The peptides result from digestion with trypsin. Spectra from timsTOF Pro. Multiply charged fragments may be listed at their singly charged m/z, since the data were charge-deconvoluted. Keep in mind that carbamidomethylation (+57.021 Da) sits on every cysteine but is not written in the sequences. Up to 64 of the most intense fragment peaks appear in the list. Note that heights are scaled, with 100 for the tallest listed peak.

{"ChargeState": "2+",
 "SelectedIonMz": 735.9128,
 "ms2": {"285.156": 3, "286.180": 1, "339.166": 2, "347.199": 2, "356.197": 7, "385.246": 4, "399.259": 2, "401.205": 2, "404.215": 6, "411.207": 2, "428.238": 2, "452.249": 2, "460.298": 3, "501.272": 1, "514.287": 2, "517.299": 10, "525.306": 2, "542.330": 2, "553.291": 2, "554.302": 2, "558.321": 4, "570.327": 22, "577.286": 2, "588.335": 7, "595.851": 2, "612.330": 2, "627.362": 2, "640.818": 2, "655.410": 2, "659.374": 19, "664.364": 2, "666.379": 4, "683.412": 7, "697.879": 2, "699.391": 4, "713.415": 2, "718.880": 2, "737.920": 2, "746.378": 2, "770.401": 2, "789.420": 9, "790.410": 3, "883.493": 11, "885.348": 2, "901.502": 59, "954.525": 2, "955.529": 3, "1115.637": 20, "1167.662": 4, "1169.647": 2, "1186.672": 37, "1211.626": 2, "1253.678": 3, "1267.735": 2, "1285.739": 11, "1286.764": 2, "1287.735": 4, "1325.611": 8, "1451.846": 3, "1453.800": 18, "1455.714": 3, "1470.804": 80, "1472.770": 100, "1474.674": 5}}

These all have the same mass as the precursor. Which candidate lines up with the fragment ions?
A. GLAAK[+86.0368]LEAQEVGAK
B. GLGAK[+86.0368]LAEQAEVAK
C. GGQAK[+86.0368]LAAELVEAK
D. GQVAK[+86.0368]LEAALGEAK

Candidate D. b and y ions matched in the spectrum: 1 for A, 3 for B, 2 for C and 16 for D.

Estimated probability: 90%
Labelled peaks:
m/z 404.215: y4
m/z 517.299: y5
m/z 588.335: y6
m/z 659.374: y7
m/z 901.502: y9
m/z 1115.637: y10
m/z 558.321: y10++
m/z 1186.672: y11
m/z 1285.739: y12
m/z 285.156: b3
m/z 356.197: b4
m/z 570.327: b5
m/z 683.412: b6
m/z 883.493: b8
m/z 954.525: b9
m/z 1253.678: b12
m/z 770.401: y8-H2O
m/z 1169.647: y11-NH3
m/z 1267.735: y12-H2O
m/z 339.166: b4-NH3
m/z 666.379: b6-NH3
m/z 525.306: b10-H2O++
m/z 554.302: b11-NH3++
m/z 542.330: a5
m/z 385.246: internal VAK[+86.0368]
m/z 399.259: internal AK[+86.0368]L